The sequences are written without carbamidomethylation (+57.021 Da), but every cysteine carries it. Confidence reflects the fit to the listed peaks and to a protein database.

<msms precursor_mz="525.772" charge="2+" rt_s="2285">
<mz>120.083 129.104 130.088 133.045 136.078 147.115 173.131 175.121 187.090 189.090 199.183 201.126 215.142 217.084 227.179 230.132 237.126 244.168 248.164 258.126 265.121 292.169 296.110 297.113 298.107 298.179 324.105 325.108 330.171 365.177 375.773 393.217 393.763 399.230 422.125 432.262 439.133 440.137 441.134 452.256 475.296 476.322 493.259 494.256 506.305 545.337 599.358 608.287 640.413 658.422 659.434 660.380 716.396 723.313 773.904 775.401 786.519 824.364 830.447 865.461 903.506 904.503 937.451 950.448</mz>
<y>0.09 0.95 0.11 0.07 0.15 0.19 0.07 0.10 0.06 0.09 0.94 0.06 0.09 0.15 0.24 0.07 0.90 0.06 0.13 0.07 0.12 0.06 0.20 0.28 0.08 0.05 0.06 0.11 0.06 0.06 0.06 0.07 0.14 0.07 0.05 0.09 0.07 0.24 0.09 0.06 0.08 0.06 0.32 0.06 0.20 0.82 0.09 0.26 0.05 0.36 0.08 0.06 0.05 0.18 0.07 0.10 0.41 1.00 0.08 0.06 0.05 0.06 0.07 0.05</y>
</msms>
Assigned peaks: 175.121 [y1] | 493.259 [y4] | 608.287 [y5] | 723.313 [y6] | 824.364 [y7] | 937.451 [y8] | 227.179 [b2] | 199.183 [a2] | 330.171 [internal-ITD] | 120.083 [imm(F)]
Likeliest peptide: LITDDGFNR
Estimated confidence: very high, 99%
Mods: none; Explained intensity: 29%; Taxon: Carnobacterium divergens; Residues whose order the peaks leave open: G6-N8
Likely also present: TYKIPSLTK, 2+, precursor 525.82. Ions: 147.115 [y1] | 248.164 [y2] | 265.121 [b2] | 393.217 [b3] | 506.305 [b4] | 545.337 [y5] | 658.422 [y6] | 786.519 [y7]

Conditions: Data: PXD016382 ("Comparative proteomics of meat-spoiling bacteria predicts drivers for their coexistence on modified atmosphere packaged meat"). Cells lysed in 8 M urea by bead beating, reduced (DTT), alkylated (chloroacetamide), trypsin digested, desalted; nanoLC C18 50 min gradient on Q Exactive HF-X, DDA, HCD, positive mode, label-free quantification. For digestion, trypsin was used. Acquisition: HCD on Q Exactive HF-X.